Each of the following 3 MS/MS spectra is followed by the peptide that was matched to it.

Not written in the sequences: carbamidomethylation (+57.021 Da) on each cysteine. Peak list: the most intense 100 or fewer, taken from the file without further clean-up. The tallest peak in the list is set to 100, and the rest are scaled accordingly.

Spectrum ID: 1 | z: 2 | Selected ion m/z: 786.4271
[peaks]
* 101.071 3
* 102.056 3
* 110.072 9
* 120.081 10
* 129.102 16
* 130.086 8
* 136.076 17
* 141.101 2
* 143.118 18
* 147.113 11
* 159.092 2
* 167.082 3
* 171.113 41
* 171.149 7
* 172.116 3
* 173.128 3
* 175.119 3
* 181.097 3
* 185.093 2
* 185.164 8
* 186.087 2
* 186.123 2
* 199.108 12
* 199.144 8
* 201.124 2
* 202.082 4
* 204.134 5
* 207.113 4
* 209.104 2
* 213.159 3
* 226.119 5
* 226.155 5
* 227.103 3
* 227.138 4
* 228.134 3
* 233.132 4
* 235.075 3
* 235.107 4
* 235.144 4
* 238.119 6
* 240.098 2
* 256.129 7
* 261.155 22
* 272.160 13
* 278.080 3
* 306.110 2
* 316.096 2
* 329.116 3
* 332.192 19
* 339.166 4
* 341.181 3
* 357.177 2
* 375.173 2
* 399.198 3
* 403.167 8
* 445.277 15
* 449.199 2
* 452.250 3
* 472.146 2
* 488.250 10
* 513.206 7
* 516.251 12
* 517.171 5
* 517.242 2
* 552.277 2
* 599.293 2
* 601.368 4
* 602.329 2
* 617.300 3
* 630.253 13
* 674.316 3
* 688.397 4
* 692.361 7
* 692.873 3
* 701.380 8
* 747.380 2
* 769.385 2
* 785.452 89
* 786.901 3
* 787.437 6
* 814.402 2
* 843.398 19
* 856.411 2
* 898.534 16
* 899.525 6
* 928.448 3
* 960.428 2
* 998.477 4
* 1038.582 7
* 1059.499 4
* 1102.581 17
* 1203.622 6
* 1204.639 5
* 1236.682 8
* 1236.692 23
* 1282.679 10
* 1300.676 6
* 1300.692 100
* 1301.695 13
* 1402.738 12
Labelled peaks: 129.102 is y1-H2O, 130.086 is y1-NH3, 143.118 is a2, 147.113 is y1, 167.082 is int PS-H2O, 171.113 is b2, 172.116 is b2 13C, 181.097 is int TP-H2O, 185.093 is int PS, 185.164 is int VL-CO, 186.087 is int AGG, 186.123 is y2-H2O, 199.108 is int TP, 204.134 is y2, 213.159 is int VL, 238.119 is int PTG-H2O, 256.129 is int PTG, 261.155 is y3, 272.160 is b3, 306.110 is int TGM[+15.9949], 332.192 is y4, 341.181 is int PSGV, 357.177 is int TPTG, 403.167 is int PTGM[+15.9949], 445.277 is y5, 452.250 is b5-H2O, 516.251 is int PTGM[+15.9949]L, 601.368 is y7, 602.329 is y13++, 674.316 is b7, 688.397 is y8, 692.361 is y15-H2O++, 701.380 is y15++, 769.385 is b8-H2O, 898.534 is y10, 1102.581 is y12, 1236.692 is y14-CH4SO, 1282.679 is y14-H2O, 1300.692 is y14, 1301.695 is y14 13C
Top candidate: GLTPTGM[+15.9949]LPSGVLAGGK
ID confidence: secure, 99%

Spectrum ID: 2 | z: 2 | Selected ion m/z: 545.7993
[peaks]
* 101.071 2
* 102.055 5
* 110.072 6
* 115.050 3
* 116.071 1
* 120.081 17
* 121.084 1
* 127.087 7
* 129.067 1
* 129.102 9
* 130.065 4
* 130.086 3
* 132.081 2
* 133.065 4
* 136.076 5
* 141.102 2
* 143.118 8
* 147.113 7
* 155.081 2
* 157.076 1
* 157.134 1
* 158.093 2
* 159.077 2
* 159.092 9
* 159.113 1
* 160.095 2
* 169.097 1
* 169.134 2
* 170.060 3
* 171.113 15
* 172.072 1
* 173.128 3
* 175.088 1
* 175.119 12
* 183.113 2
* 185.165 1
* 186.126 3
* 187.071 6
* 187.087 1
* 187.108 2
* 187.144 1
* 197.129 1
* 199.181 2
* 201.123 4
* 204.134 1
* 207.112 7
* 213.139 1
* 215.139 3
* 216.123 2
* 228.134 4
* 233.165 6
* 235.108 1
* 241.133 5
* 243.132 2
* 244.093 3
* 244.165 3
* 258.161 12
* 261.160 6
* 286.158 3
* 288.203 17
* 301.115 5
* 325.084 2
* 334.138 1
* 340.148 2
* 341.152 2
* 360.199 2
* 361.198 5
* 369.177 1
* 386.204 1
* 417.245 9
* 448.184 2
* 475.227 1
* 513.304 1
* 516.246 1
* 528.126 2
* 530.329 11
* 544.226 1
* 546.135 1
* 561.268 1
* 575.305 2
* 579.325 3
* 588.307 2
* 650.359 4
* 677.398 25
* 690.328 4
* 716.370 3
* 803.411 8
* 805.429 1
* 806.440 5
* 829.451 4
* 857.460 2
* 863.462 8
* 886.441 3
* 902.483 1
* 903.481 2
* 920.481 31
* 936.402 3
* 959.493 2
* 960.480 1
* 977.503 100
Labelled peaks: 102.055 is E immonium, 115.050 is int GG, 120.081 is F immonium, 121.084 is F immonium 13C, 143.118 is a2, 158.093 is y1-NH3, 159.077 is int GE-CO, 171.113 is b2, 172.072 is int GGG, 175.119 is y1, 187.071 is int GE, 215.139 is int IE-CO, 228.134 is b3, 233.165 is int FI-CO, 243.132 is int IE, 244.093 is int GGE, 261.160 is int FI, 288.203 is y2, 301.115 is int GGGE, 334.138 is int GEF, 417.245 is y3, 513.304 is y4-NH3, 530.329 is y4, 561.268 is b6, 677.398 is y5, 806.440 is y6, 863.462 is y7, 920.481 is y8, 959.493 is y9-H2O, 960.480 is y9-NH3, 977.503 is y9
Top candidate: IGGGEFIELR
ID confidence: secure, 99%

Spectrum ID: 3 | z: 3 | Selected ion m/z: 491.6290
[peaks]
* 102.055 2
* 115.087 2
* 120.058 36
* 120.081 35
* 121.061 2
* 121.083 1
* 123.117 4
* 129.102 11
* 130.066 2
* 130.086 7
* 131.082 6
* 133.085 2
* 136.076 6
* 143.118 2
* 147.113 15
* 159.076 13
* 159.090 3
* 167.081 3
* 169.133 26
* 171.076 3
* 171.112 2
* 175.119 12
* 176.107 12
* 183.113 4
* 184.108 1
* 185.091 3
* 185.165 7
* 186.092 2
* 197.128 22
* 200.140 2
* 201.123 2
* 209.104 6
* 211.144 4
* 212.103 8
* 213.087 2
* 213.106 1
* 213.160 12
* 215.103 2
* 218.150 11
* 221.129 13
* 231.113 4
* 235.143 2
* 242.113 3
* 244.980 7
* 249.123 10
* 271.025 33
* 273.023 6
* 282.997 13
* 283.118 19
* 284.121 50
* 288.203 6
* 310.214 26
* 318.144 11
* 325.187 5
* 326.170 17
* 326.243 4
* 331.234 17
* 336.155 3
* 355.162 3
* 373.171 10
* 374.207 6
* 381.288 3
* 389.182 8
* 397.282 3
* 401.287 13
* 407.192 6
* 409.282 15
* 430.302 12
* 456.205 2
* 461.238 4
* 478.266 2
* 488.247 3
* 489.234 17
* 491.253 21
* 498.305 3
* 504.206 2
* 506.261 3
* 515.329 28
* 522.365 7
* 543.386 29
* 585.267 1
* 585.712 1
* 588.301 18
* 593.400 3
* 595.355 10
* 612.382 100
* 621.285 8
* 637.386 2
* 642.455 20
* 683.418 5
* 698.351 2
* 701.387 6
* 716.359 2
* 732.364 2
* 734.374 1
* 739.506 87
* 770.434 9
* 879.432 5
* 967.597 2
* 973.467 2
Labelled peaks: 120.081 is F immonium, 121.083 is F immonium 13C, 129.102 is y1-H2O, 130.086 is y1-NH3, 147.113 is y1, 200.140 is y2-H2O, 201.123 is y2-NH3, 218.150 is y2, 221.129 is a2, 231.113 is b2-H2O, 249.123 is b2, 310.214 is int LPV, 318.144 is b3-H2O, 326.170 is int DLP, 326.243 is int IVL, 331.234 is y3, 336.155 is b3, 373.171 is int SAVD, 389.182 is b4-H2O, 397.282 is int IVLA, 407.192 is b4, 409.282 is int PVIV, 430.302 is y4, 478.266 is a5, 488.247 is b5-H2O, 506.261 is b5, 522.365 is int PVIVL, 543.386 is y5, 593.400 is int PVIVLA, 621.285 is b6, 642.455 is y6, 716.359 is b7-H2O, 734.374 is b7, 739.506 is y7
Top candidate: FTSAVDLPVIVLAK
ID confidence: secure, 99%

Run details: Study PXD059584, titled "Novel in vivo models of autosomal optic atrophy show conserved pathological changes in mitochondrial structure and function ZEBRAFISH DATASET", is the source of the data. Species sampled: Danio rerio. The study tests how loss of Opa1, the gene behind autosomal optic atrophy, affects mitochondrial proteins in vivo, using zebrafish opa1 crispant larvae. Heads of opa1 crispant and buffer-injected control larvae at about 123 hours post fertilisation were compared by label-free proteomics. Digestion: trypsin. These spectra were measured on Q Exactive. Peaks come from MaxQuant's processed lists, in which most multiply charged fragments are given as 1+.